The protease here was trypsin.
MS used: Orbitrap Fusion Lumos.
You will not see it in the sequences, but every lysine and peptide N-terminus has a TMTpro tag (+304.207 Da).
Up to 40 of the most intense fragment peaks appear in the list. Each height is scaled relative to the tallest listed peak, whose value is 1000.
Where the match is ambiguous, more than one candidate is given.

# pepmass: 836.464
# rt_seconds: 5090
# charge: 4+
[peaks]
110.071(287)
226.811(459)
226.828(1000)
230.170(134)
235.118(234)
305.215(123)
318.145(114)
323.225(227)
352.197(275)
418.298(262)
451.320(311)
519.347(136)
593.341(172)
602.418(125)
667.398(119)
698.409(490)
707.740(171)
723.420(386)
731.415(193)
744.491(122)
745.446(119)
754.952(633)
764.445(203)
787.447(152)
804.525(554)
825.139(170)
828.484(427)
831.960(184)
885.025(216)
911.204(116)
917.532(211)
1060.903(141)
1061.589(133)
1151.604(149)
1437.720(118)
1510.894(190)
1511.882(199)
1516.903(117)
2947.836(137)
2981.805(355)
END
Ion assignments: 352.197 y3, 1151.604 y10, 1437.720 y14, 593.341 b5^2+, 698.409 b7^2+, 754.952 b8^2+, 828.484 b9^2+, 885.025 b10^2+, 707.740 b14^3+, 731.415 b15^3+, 787.447 b17^3+, 825.139 b18^3+, 831.960 precursor-H2O^4+, 110.071 immonium H, 305.215 whole tag
Sequences that fit:
1) FKDEGPILFIHTGGAPALFAYHPHV	0.90
Chemical formula: C148[13C]14H238N34[15N]4O38; Explained intensity: 38%; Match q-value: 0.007; Order not shown by the fragments: F1-G5, P6-I7, T12-G14, P16-A17, F19-H22, P23-V25